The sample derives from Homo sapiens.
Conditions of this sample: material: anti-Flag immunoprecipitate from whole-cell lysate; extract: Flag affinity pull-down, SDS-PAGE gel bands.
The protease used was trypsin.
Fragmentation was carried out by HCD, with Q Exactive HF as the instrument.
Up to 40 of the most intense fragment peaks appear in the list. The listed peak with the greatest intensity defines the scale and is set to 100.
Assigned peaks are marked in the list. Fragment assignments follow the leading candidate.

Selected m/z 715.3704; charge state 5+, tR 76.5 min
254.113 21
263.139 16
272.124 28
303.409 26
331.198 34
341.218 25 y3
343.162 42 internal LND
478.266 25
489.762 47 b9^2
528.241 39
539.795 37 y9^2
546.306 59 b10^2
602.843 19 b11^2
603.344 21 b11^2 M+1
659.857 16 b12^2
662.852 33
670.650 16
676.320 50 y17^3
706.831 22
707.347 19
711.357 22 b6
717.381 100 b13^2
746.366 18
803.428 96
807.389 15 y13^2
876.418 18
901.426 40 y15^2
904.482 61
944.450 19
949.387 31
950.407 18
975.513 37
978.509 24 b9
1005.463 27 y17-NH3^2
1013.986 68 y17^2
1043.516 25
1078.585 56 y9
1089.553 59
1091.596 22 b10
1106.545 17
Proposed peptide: (cam)-KPGYHAPVALLNDIPQSTEQYDPFAEHRPPK
Posterior probability: 0.25
Observed mass: 3571.816 Da